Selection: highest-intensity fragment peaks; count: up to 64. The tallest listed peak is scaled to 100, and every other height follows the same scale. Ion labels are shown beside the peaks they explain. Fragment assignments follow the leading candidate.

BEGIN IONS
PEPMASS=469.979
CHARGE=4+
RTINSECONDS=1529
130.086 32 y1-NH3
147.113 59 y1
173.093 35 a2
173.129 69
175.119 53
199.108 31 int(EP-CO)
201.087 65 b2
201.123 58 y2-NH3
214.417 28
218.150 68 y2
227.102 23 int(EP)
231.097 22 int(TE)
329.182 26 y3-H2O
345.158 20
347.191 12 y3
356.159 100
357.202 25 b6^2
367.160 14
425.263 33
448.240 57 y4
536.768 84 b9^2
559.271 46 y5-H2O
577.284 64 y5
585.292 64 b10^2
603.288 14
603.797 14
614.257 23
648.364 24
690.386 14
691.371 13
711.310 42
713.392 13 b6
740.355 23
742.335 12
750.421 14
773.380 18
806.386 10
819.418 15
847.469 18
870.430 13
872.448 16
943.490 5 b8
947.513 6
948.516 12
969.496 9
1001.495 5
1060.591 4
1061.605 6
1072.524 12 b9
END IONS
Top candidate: AEVKERTEEPMETEAK (prob. 99%)
Modified residues: none
Formula: C77H129N21O31S
Intensity explained: 55%
Cleavages seen: 10 of 15
From protein: Chromodomain-helicase-DNA-binding protein 4 (Chd4, Q6PDQ2)
Taxon: Mus musculus
Observed mass: 1875.887 Da

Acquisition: Sample source (organism): Mus musculus. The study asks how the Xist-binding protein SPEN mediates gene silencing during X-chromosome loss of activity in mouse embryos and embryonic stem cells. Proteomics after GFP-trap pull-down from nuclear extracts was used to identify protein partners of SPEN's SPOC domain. Cleaved with trypsin. MS/MS on Q Exactive HF-X, fragmentation by HCD.